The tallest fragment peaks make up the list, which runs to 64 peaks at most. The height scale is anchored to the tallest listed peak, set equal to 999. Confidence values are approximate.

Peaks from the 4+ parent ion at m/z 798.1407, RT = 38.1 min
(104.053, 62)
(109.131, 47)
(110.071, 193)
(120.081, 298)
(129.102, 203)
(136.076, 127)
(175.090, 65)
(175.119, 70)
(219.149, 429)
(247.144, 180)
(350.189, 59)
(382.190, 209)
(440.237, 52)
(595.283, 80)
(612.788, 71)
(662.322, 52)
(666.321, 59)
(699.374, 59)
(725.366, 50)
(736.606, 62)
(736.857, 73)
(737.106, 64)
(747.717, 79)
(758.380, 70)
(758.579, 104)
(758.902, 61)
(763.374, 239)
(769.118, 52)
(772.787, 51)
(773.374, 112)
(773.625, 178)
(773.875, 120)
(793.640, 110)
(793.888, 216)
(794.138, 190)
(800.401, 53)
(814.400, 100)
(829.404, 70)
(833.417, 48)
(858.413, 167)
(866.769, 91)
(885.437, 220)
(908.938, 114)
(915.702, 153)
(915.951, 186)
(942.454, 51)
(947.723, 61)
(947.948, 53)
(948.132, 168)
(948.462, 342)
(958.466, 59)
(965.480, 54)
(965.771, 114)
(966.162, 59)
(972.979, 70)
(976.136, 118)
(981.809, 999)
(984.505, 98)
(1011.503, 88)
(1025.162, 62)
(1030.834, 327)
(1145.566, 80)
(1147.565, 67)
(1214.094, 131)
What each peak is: 175.119 y1 +R, 595.283 y5, 666.321 y6 +A, 763.374 y7 +P, 382.190 y7^2, 747.717 y19^3, 866.769 y22^3 +LED, 948.132 y24^3 +DE, 981.809 y25^3 +T, 736.606 y25^4, 1030.834 y26^3 +F, 773.374 y26^4, 247.144 b2 +VF, 1145.566 b19^2, 1214.094 b20^2 +H, 942.454 y16-NH3^2, 219.149 a2, 793.640 p-H2O^4, 793.888 p-NH3^4, 110.071 H immonium, 120.081 F immonium, 736.857 y25^4 iso1, 737.106 y25^4 iso2, 773.625 y26^4 iso1, 773.875 y26^4 iso2, 794.138 p-NH3^4 iso1, 948.462 y24^3 iso1
Hits: {"VFTDELEDLARTQIRDVC(pam)NHPAFEGSR": "30%"}

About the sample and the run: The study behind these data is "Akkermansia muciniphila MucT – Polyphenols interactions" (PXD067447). The sample analysed here came from Akkermansia muciniphila ATCC BAA-835. The sample: strain: MucT (ATCC BAA-835); material: cells; medium: basal medium; treatment: vehicle control; time: 21 h. The digesting enzyme was trypsin. MS instrument: Orbitrap Exploris 480 | fragmentation: HCD.